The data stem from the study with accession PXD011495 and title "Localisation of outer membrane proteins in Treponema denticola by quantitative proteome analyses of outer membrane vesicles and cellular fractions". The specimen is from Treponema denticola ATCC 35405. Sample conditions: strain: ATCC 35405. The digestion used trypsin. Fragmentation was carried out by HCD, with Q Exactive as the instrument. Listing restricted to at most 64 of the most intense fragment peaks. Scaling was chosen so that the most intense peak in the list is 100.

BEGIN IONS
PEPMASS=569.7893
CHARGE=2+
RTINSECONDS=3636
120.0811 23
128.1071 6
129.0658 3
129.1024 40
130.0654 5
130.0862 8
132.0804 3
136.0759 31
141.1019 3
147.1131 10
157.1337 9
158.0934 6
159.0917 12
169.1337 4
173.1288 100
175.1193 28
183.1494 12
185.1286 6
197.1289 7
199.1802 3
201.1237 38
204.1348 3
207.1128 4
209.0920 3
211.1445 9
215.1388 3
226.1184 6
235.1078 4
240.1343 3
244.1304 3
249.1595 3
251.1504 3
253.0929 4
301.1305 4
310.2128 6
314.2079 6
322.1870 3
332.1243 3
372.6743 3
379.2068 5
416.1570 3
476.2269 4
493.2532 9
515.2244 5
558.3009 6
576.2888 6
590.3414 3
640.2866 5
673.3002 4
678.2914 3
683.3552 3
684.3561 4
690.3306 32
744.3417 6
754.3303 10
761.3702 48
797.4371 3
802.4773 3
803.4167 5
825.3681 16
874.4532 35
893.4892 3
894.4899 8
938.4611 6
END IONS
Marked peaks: 120.08 [imm F], 158.09 [y1-NH3], 173.13 [a2], 175.12 [y1], 201.12 [b2], 314.21 [b3], 322.19 [y2], 379.21 [y3], 476.23 [y4-NH3], 493.25 [y4], 576.29 [y5-CH4SO], 640.29 [y5], 690.33 [y6-CH4SO], 754.33 [y6], 761.37 [y7-CH4SO], 825.37 [y7], 874.45 [y8-CH4SO], 938.46 [y8]
Potential peptides: {"SIIANM(ox)NGFR": "almost certain"}
Modified residues: oxidation on M6; Precursor error: +3.5 ppm; Matched intensity: 57%; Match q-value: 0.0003; Protein's organism: Treponema denticola; Precursor neutral mass: 1137.564 Da; Order taken from the database: S1-I2